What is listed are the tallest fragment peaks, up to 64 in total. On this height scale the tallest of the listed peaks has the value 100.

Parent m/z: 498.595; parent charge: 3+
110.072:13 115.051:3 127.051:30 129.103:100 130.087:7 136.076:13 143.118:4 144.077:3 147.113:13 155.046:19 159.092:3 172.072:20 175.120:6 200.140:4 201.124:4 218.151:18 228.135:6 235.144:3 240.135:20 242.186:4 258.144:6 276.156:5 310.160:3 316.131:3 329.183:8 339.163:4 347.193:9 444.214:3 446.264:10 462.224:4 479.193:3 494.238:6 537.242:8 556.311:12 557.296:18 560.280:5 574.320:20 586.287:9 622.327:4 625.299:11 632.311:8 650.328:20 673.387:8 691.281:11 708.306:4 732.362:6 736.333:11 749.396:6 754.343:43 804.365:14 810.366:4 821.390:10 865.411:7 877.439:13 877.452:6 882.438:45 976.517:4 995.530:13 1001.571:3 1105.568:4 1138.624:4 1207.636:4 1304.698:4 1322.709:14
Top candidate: GNPSHTNLVQVEKA (0.99)
Calculated monoisotopic mass: 1492.7634 Da; Bonds covered: 9 of 13
Labelled peaks:
110.072 13 H immonium
115.051 3 unknown
127.051 30 unknown
129.103 100 unknown
130.087 7 unknown
136.076 13 unknown
143.118 4 unknown
144.077 3 a2
147.113 13 unknown
155.046 19 b2-NH3
159.092 3 unknown
172.072 20 b2
175.120 6 unknown
200.140 4 y2-H2O
201.124 4 y2-NH3
218.151 18 y2
228.135 6 unknown
235.144 3 unknown
240.135 20 unknown
242.186 4 unknown
258.144 6 unknown
276.156 5 unknown
310.160 3 unknown
316.131 3 unknown
329.183 8 y3-H2O
339.163 4 unknown
347.193 9 y3
444.214 3 unknown
446.264 10 y4
462.224 4 unknown
479.193 3 unknown
494.238 6 unknown
537.242 8 int(PSHTN)
556.311 12 y5-H2O
557.296 18 y5-NH3
560.280 5 unknown
574.320 20 y5
586.287 9 unknown
622.327 4 unknown
625.299 11 unknown
632.311 8 unknown
650.328 20 int(PSHTNL)
673.387 8 y6
691.281 11 b7-NH3
708.306 4 b7
732.362 6 unknown
736.333 11 unknown
749.396 6 unknown
754.343 43 unknown
804.365 14 b8-NH3
810.366 4 unknown
821.390 10 b8
865.411 7 unknown
877.439 13 unknown
877.452 6 unknown
882.438 45 unknown
976.517 4 unknown
995.530 13 unknown
1001.571 3 y9
1105.568 4 unknown
1138.624 4 y10
1207.636 4 y11-H2O
1304.698 4 y12-H2O
1322.709 14 y12

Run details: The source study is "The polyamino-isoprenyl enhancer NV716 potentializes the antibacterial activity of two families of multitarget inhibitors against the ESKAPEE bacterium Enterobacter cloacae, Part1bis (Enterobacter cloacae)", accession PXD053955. The sample material stems from Enterobacter cloacae. Protease used: trypsin. These spectra were measured on Q Exactive Plus. Charge deconvolution was applied to those fragments whose charge was readable.